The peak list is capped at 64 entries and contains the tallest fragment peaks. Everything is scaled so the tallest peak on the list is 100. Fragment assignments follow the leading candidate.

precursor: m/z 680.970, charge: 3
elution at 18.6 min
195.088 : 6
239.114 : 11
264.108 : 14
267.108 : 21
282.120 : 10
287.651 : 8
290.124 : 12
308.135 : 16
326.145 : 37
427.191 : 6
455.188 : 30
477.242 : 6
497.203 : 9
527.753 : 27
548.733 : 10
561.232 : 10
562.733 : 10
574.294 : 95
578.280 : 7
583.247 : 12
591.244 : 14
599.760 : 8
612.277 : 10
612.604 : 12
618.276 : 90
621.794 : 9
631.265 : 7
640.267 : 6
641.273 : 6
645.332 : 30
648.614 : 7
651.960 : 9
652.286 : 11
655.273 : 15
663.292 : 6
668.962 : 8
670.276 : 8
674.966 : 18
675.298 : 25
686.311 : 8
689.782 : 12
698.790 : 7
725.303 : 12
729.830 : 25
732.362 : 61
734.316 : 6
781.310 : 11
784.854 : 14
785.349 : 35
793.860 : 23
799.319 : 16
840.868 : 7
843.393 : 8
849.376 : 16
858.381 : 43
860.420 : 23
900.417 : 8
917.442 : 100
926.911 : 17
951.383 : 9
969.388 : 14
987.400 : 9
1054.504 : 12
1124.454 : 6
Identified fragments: 477.242 -> y5, 574.294 -> y6, 287.651 -> y6 2+, 645.332 -> y7, 732.362 -> y8, 860.420 -> y9, 917.442 -> y10, 1054.504 -> y11, 527.753 -> y11 2+, 578.280 -> y12 2+, 621.794 -> y13 2+, 686.311 -> y14 2+, 729.830 -> y15 2+, 793.860 -> y16 2+, 858.381 -> y17 2+, 926.911 -> y18 2+, 618.276 -> y18 3+, 651.960 -> y19 3+, 326.145 -> b3, 455.188 -> b4, 583.247 -> b5, 670.276 -> b6, 799.319 -> b7, 987.400 -> b9, 1124.454 -> b10, 562.733 -> b10 2+, 591.244 -> b11 2+, 655.273 -> b12 2+, 698.790 -> b13 2+, 843.393 -> y9-NH3, 900.417 -> y10-NH3, 784.854 -> y16-H2O 2+, 785.349 -> y16-NH3 2+, 849.376 -> y17-H2O 2+, 308.135 -> b3-H2O, 781.310 -> b7-H2O, 969.388 -> b9-H2O, 689.782 -> b13-H2O 2+, 725.303 -> b14-H2O 2+, 427.191 -> a4, 674.966 -> precursor-H2O 3+, 675.298 -> precursor-NH3 3+, 195.088 -> internal HG, 239.114 -> internal TH, 267.108 -> internal HE
Likeliest peptide: STHEQSESTHGQSAPSTGGR (secure, 99%)
Elemental formula: C79H125N29O35
Theoretical neutral mass: 2039.8893 Da
Protein match: Filaggrin (FLG, P20930)
Protein positions: 2095-2114
Protein's organism: Homo sapiens
Specificity: one end was not made by the enzyme
Order taken from the database: S16-R20

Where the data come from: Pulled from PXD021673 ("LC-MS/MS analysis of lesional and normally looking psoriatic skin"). The analysed material came from Homo sapiens. Punch biopsies homogenised in liquid nitrogen, SDC lysis with TCEP/chloroacetamide, trypsin digestion, SDB-RPS StageTip cleanup; nano-LC on C18 column (55 min gradient), Q Exactive Plus DDA with HCD, label-free MaxQuant quantification. Sample conditions: material: healthy skin; clinical group: healthy volunteer. Digestion of the proteins employed trypsin. Fragmentation used: HCD.